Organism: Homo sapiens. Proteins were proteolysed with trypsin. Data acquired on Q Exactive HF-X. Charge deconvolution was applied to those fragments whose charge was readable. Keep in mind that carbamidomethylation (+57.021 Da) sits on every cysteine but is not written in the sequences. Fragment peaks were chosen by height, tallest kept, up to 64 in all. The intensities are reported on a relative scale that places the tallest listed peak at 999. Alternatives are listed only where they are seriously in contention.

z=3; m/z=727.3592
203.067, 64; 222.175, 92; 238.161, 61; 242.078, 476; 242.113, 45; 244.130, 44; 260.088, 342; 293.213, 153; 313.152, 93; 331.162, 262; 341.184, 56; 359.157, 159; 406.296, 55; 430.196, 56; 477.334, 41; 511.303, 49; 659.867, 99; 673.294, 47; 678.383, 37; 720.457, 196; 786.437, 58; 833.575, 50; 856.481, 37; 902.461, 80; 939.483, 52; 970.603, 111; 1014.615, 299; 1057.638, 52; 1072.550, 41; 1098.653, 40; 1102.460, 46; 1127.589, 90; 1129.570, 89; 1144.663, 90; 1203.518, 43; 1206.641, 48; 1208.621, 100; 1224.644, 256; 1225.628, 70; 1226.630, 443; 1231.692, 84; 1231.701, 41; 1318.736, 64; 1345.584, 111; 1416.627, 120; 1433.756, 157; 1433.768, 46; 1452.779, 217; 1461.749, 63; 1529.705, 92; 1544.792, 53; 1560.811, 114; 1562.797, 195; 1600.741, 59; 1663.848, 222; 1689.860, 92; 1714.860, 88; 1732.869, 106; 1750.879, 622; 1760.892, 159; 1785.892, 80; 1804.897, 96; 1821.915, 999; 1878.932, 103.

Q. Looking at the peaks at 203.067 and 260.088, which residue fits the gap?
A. Observed 57.021, residue mass 57.021, matched to glycine (G).

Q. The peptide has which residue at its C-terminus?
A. Residue: lysine (K).

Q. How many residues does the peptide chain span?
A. The peptide is 23 residues long.

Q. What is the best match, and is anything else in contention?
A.
1. DSGVASTEDSSSSHITAAAIAAK[Label:2H(4)]	very high, 99%

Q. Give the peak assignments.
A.
* 203.07 = b2
* 222.18 = y2
* 242.08 = b3-H2O
* 244.13 = internal-SGV
* 260.09 = b3
* 293.21 = y3
* 331.16 = a4
* 359.16 = b4
* 406.30 = y4
* 430.20 = b5
* 477.33 = y5
* 659.87 = y14(2+)
* 720.46 = y8
* 902.46 = y19-H2O(2+)
* 970.60 = y10
* 1057.64 = y11
* 1144.66 = y12
* 1231.69 = y13
* 1318.74 = y14
* 1433.76 = y15
* 1544.79 = y16-H2O
* 1562.80 = y16
* 1663.85 = y17
* 1732.87 = y18-H2O
* 1750.88 = y18
* 1804.90 = y19-NH3
* 1821.92 = y19

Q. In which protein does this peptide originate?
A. Gephyrin (GPHN, Q9NQX3), residues 221 to 243.

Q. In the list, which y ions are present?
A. y2, y3, y4, y5, y8, y10, y11, y12, y13, y14, y15, y16, y17, y18 and y19.